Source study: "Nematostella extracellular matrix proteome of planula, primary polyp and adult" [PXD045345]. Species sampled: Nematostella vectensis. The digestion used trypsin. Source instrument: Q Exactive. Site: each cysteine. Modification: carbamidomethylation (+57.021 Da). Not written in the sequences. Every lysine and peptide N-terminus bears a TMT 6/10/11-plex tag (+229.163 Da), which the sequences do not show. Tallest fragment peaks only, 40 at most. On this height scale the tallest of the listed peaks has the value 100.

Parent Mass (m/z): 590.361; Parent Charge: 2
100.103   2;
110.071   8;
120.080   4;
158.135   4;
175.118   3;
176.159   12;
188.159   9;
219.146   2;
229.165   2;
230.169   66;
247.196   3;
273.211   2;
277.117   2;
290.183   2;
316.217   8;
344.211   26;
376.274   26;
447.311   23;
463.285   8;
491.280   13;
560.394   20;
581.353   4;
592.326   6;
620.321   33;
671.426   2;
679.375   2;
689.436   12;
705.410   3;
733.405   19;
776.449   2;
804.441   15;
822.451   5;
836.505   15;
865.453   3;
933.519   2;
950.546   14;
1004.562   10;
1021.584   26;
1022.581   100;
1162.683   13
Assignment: GGFELAK
Probability: 45%
Close rivals: GGFEALK - 30%
Ions assigned for the first candidate:
100.103   2 (?);
110.071   8 (?);
120.080   4 (Imm-F);
158.135   4 (?);
175.118   3 (?);
176.159   12 (?);
188.159   9 (?);
219.146   2 (?);
229.165   2 (?);
230.169   66 (whole tag);
247.196   3 (?);
273.211   2 (?);
277.117   2 (internal FE);
290.183   2 (?);
316.217   8 (a2);
344.211   26 (b2);
376.274   26 (y1);
447.311   23 (y2);
463.285   8 (a3);
491.280   13 (b3);
560.394   20 (y3);
581.353   4 (prec-18(2+));
592.326   6 (a4);
620.321   33 (b4);
671.426   2 (y4-18);
679.375   2 (?);
689.436   12 (y4);
705.410   3 (a5);
733.405   19 (b5);
776.449   2 (a6);
804.441   15 (b6);
822.451   5 (?);
836.505   15 (y5);
865.453   3 (?);
933.519   2 (?);
950.546   14 (?);
1004.562   10 (?);
1021.584   26 (?);
1022.581   100 (?);
1162.683   13 (?)